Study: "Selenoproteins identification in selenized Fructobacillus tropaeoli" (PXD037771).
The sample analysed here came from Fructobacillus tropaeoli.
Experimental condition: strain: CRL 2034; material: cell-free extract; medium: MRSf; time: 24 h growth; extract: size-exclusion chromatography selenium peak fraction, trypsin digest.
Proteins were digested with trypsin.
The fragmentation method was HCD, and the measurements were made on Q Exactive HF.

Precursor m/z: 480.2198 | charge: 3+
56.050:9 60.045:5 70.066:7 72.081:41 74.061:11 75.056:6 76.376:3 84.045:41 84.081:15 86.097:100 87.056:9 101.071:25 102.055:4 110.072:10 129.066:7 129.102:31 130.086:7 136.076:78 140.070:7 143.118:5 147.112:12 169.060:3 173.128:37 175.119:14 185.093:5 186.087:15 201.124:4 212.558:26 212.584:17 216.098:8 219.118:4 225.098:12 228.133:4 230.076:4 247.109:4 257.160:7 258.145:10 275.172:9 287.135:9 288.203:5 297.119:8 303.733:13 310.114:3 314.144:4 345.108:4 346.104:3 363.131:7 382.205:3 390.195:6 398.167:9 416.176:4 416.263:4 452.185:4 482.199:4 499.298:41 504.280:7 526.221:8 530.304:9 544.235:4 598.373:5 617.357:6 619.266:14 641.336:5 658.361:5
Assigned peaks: y_1 (147.11); y_1^2 (74.06); y_2 (275.17); y_3 (390.20); y_5 (619.27); b_4 (416.18); b_5 (544.24); y_1-H2O (129.10); y_1-NH3 (130.09); y_2-H2O (257.16); y_2-NH3 (258.15); b_4-H2O (398.17); b_5-H2O (526.22); a_1 (102.06); int TGQ (287.14); int GQQ (314.14); imm E-H2O (84.05); imm K-NH3 (84.08); imm L/I (86.10); imm N (87.06); imm Q (101.07); imm Y (136.08)
Proposed peptide: ETGQQYLNDDQK
Probability correct: 0.99
Modifications: none | Elemental formula: C59H91N17O25 | Calculated monoisotopic mass: 1437.6372 Da | Mass error: +0.3 ppm | Matched intensity: 51% | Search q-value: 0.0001 | Source protein: Glucan-binding domain (YG repeat) (R53137_KAKDMLNK_00481, A0ABM9MR43) | Protein positions: 229-240 | Protein's organism: Fructobacillus tropaeoli | Residues whose order the peaks leave open: E1-Q4, Y6-L7, N8-D9